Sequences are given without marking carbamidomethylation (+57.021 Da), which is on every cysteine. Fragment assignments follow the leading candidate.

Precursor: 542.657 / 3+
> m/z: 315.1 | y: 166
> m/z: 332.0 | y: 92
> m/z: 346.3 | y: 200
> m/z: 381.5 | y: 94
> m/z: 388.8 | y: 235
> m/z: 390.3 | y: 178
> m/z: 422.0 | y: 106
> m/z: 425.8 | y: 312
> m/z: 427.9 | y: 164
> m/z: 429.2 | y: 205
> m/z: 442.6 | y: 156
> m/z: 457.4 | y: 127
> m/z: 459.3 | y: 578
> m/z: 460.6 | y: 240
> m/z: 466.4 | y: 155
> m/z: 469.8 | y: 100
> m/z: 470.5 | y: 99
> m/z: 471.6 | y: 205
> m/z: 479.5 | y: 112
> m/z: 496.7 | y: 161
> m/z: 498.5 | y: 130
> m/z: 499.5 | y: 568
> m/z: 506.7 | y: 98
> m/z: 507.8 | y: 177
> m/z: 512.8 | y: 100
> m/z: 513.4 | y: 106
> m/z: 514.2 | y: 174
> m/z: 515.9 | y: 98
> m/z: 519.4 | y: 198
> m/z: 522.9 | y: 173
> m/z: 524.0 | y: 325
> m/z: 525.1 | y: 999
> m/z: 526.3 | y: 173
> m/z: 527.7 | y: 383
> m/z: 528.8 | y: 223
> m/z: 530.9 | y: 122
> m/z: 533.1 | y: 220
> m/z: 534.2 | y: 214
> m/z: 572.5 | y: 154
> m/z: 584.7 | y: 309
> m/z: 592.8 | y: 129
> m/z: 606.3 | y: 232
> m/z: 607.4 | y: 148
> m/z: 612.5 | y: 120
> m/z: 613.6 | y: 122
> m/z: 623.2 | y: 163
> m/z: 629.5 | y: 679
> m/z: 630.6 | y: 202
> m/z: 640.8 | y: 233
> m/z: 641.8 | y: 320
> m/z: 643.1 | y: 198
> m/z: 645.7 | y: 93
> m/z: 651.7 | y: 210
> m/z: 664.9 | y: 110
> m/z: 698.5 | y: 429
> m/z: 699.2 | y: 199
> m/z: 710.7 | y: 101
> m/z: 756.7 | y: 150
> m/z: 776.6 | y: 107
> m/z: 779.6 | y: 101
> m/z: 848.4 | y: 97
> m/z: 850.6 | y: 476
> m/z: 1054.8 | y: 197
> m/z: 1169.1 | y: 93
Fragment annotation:
y2+	346.3
y3+	459.3
y4+	572.5
y5+	629.5
y6+	776.6
y6++	388.8
y11++	643.1
b7+	779.6
b7++	390.3
b8+	850.6
b8++	425.8
b9++	499.5
b10++	527.7
b11++	584.7
b7-H2O++	381.5
y5+ M+1	630.6
Candidates, best first:
1) MPIPVIQAFGILK[Carbamyl]R 90%
PTMs: carbamylation on K13 | Elemental formula: C76H128N20O17S | Calculated mass: 1624.9487 Da | Share of listed intensity explained: 35% | Bond coverage: 7 of 13 | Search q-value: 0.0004 | Protein: Fumarate hydratase, mitochondrial (Fh, P97807) | Taxon: Mus musculus | Precursor neutral mass: 1624.949 Da | Residues whose order the peaks leave open: M1-I3, P4-Q7, K13-R14

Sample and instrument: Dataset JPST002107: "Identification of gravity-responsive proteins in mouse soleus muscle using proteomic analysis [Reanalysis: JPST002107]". Material from Mus musculus was analysed. Sample details: strain: C57BL/6J; material: soleus muscle; treatment: hypergravity. Proteolysis: trypsin. MS/MS acquired on LTQ Orbitrap Elite. Expect fragment mass errors of up to 0.5 m/z.